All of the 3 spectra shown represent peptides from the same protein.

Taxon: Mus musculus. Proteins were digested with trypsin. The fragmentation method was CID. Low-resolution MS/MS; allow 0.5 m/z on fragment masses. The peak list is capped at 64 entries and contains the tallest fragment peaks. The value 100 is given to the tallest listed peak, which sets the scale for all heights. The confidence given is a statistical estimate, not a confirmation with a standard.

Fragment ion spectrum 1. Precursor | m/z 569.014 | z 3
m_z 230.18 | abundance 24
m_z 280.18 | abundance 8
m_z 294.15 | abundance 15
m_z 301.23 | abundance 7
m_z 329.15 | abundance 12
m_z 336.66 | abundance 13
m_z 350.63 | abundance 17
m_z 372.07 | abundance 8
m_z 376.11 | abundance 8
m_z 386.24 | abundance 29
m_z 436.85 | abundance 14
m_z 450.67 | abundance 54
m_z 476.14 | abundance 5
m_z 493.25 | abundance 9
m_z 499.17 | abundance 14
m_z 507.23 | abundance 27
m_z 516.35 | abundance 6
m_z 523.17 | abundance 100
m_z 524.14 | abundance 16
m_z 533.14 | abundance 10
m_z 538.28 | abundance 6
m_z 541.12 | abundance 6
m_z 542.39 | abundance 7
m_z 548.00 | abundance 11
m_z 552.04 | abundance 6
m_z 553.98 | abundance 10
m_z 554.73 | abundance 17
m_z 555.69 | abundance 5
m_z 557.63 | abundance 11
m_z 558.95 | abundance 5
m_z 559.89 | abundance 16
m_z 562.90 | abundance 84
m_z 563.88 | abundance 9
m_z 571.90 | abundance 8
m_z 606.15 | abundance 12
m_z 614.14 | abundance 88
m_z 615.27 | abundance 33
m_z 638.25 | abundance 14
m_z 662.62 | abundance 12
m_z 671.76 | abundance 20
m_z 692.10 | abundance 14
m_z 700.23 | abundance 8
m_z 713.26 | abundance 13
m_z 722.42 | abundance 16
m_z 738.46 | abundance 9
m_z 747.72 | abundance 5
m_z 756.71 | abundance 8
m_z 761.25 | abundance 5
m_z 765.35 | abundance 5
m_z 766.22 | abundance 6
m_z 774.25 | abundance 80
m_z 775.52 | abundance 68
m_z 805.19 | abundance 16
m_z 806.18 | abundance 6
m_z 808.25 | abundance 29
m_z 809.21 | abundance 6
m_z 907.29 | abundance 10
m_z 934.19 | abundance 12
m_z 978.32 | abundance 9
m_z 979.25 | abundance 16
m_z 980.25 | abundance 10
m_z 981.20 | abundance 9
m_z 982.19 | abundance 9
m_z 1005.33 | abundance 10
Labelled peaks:
- 476.14: y4
- 692.10: y6
- 805.19: y7
- 934.19: y8
- 1005.33: y9
- 559.89: y10++
- 294.15: b1++
- 700.23: b2
- 350.63: b2++
- 386.24: b3++
- 450.67: b4++
- 507.23: b5++
- 571.90: b6++
- 671.76: b8++
- 722.42: b9++
- 713.26: b9-H2O++
- 806.18: y7 iso1
Candidate peptides:
1. (+229.16)-K(+229.16)IAELESLTSR: 0.99

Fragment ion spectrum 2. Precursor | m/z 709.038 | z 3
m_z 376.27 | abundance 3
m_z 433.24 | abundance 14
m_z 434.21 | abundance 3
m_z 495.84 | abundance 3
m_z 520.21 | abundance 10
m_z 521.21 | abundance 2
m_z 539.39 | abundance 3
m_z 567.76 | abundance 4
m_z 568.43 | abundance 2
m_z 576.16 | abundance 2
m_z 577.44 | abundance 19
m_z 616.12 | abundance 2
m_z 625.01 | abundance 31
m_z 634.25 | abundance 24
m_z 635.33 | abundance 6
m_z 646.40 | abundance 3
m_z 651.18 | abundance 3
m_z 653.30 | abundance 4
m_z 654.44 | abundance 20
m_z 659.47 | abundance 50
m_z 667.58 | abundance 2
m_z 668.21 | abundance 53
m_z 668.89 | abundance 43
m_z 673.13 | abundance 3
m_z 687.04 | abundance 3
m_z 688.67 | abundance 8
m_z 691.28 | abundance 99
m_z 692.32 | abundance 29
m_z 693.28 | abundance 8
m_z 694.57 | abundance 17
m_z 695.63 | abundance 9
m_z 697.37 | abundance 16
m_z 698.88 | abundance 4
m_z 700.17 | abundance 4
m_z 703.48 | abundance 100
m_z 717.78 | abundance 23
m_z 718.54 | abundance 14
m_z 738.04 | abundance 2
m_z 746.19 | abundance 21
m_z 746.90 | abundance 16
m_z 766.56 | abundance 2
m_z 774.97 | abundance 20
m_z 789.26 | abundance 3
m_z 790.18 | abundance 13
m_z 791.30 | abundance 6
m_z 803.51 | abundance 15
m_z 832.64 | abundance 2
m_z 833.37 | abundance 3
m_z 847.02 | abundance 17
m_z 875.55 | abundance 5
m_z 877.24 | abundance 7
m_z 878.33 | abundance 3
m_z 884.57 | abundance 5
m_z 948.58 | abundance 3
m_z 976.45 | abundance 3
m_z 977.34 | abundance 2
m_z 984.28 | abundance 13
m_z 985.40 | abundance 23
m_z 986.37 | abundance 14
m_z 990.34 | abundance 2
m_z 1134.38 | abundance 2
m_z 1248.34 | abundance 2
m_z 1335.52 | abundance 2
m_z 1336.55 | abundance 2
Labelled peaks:
- 376.27: y1
- 433.24: y2
- 520.21: y3
- 577.44: y4
- 634.25: y5
- 691.28: y6
- 877.24: y8
- 568.43: y11++
- 1336.55: y14
- 668.89: y14++
- 789.26: b5
- 990.34: b8
- 495.84: b8++
- 539.39: b9++
- 1134.38: b10
- 567.76: b10++
- 625.01: b11++
- 1335.52: b12
- 668.21: b12++
- 717.78: b13++
- 746.19: b14++
- 774.97: b15++
- 803.51: b16++
- 847.02: b17++
- 659.47: b12-H2O++
- 434.21: y2 iso1
- 521.21: y3 iso1
- 635.33: y5 iso1
- 692.32: y6 iso1
- 878.33: y8 iso1
Candidate peptides:
1. (+229.16)-RTNSTGGSSGNSVGGGSGK(+229.16): 0.99

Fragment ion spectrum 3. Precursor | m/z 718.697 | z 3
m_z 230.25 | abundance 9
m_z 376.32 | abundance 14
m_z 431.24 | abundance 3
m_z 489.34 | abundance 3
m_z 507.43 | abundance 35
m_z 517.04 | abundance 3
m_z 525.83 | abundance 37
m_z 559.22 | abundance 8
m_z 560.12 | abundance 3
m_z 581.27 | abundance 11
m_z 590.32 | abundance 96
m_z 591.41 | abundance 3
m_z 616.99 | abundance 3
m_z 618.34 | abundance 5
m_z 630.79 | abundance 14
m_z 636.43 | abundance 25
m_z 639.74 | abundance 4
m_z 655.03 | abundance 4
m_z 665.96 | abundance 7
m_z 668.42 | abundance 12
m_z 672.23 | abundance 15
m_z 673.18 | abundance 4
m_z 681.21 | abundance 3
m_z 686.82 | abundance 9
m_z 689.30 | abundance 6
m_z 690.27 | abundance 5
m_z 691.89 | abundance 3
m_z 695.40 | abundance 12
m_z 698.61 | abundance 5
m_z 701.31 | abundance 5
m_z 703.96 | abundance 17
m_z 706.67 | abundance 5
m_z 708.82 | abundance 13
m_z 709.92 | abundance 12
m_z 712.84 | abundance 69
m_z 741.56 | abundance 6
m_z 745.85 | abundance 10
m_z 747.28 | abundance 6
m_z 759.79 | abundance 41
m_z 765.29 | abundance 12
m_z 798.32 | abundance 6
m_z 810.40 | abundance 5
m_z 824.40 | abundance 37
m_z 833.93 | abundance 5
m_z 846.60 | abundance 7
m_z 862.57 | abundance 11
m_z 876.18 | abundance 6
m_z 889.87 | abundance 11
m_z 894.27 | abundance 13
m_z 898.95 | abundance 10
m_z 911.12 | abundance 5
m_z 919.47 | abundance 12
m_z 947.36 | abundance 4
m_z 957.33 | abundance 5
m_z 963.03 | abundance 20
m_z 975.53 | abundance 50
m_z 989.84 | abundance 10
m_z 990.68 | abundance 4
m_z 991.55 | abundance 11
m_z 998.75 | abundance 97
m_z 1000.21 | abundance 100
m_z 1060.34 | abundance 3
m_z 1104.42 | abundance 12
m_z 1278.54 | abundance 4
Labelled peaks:
- 376.32: y1
- 507.43: y2
- 636.43: y3
- 765.29: y4
- 894.27: y5
- 525.83: y6++
- 590.32: y7++
- 655.03: y8++
- 698.61: y9++
- 798.32: y11++
- 833.93: y12++
- 862.57: y13++
- 919.47: y14++
- 431.24: b2
- 559.22: b4
- 672.23: b5
- 846.60: b7
- 975.53: b8
- 1104.42: b9
- 630.79: b10++
- 695.40: b11++
- 759.79: b12++
- 824.40: b13++
- 889.87: b14++
- 618.34: y3-H2O
- 581.27: y7-H2O++
- 686.82: b11-NH3++ or b11-H2O++
- 712.84: prec-H2O+++
- 560.12: b4 iso1
- 673.18: b5 iso1
Candidate peptides:
1. (+229.16)-SNGALSSEEREEEMK(+229.16): 0.99

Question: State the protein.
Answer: ELKS/Rab6-interacting/CAST family member 1 (Erc1, Q99MI1).

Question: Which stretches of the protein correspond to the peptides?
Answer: RTNSTGGSSGNSVGGGSGK (34-52), SNGALSSEEREEEMK (410-424), KIAELESLTSR (778-788).

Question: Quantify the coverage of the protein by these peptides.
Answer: 45 of 1120 residues, which is 4%.